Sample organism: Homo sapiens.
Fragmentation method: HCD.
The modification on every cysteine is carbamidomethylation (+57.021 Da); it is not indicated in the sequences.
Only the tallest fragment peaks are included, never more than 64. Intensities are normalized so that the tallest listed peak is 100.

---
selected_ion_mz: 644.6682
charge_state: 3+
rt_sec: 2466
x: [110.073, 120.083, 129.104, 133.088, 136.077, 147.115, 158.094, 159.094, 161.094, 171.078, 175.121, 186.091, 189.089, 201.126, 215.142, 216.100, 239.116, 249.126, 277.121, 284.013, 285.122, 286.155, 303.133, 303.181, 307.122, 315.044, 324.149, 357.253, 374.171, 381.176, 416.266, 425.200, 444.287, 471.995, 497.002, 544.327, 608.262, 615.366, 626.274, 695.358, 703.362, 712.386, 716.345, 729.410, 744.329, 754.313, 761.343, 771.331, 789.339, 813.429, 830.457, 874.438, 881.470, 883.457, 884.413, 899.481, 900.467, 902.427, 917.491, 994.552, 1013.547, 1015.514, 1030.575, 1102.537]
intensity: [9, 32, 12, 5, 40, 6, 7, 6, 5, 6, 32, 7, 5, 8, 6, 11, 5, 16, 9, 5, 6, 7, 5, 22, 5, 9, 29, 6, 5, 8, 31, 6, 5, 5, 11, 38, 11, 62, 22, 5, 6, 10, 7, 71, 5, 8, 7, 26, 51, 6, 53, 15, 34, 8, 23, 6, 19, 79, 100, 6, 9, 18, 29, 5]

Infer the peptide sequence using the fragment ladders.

The uncharged mass of the precursor at m/z 644.6682 (3+) is 1930.983 Da.

From the C-terminus, the y series, with water plus one proton (19.018) as its origin:
y1 175.121: +156.103 = R
y2 303.181: +128.060 = Q
y3 416.266: +113.085 = L/I
y4 544.327: +128.061 = Q
y5 615.366: +71.039 = A
y6 729.410: +114.044 = N
y7 830.457: +101.047 = T
y8 917.491: +87.034 = S
y9 1030.575: +113.084 = L/I
Whole peptide (MH+) minus the last y ion: 901.42 = a gap that this step does not resolve

b series read N-terminus first; origin at a proton (1.007):
b2 324.149: +323.142 = a gap that could be H + W
b3 425.200: +101.051 = T
b5 626.274: +201.074 = a gap that could be N + S
b6 789.339: +163.065 = Y
b7 902.427: +113.088 = L/I
b8 1015.514: +113.087 = L/I
b9 1102.537: +87.023 = S

From these steps alone: [323.142 Da]T[201.074 Da]YLLSTNAQLQR. Each L may be isoleucine.

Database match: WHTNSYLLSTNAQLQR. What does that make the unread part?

- WH: calculated 323.138, observed 323.142
- NS: calculated 201.075, observed 201.074
Whole peptide: calculated 1930.965 Da, measured 1930.983.

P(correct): 0.98
Matched peaks: y1 (175.121), y2 (303.181), y3 (416.266), y4 (544.327), y5 (615.366), y6 (729.410), y7 (830.457), y8 (917.491), y9 (1030.575), b2 (324.149), b3 (425.200), b5 (626.274), b6 (789.339), b7 (902.427), b8 (1015.514), b9 (1102.537), y1-NH3 (158.094), y2-NH3 (286.155), y6-NH3 (712.386), y7-NH3 (813.429), y8-H2O (899.481), y8-NH3 (900.467), y9-NH3 (1013.547), b5-H2O (608.262), b6-H2O (771.331), b7-H2O (884.413), a6 (761.343), ST-CO internal (161.094), ST-H2O internal (171.078), NA internal (186.091), ST internal (189.089), LS internal (201.126), TN internal (216.100), HT internal (239.116), TNS-H2O internal (285.122), TNS internal (303.133), STNA internal (374.171), imm H (110.073), imm Y (136.077), imm W (159.094)